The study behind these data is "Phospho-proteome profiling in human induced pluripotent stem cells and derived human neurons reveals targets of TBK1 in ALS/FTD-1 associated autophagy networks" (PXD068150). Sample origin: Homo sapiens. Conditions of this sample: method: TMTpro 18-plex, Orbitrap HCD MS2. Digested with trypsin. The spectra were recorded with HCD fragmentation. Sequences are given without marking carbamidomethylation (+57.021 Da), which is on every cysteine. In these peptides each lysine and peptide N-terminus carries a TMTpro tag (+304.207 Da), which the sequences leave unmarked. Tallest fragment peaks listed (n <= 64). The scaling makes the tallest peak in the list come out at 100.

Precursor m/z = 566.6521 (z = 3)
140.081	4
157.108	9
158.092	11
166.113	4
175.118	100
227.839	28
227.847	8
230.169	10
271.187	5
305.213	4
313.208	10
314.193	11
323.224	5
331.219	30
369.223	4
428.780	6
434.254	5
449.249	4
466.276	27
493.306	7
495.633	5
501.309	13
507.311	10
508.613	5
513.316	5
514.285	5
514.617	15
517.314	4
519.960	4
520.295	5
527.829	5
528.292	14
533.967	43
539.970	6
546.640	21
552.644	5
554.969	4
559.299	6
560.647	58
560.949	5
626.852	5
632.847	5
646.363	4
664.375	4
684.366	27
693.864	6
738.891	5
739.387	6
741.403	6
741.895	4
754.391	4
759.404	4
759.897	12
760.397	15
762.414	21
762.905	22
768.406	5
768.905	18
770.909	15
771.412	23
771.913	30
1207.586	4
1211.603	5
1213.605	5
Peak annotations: 175.118: y1 +R; 331.219: y2 +R; 166.113: y2++; 632.847: y7++; 434.254: b1 +E; 626.852: b5++; 684.366: b6++ +D; 762.414: b7++ +R; 157.108: y1-H2O; 158.092: y1-NH3; 313.208: y2-H2O; 314.193: y2-NH3; 560.647: precursor-H2O+++; 305.213: cleaved tag
Ranking:
  EKEQEDRR - high, 95%
Modifications: only the fixed ones
Elemental formula: C58[13C]14H122N18[15N]4O24
Matched intensity: 38%
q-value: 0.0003
Source protein: Src substrate cortactin (CTTN, Q14247)
Observed mass: 1696.934 Da
Order not shown by the fragments: K2-E5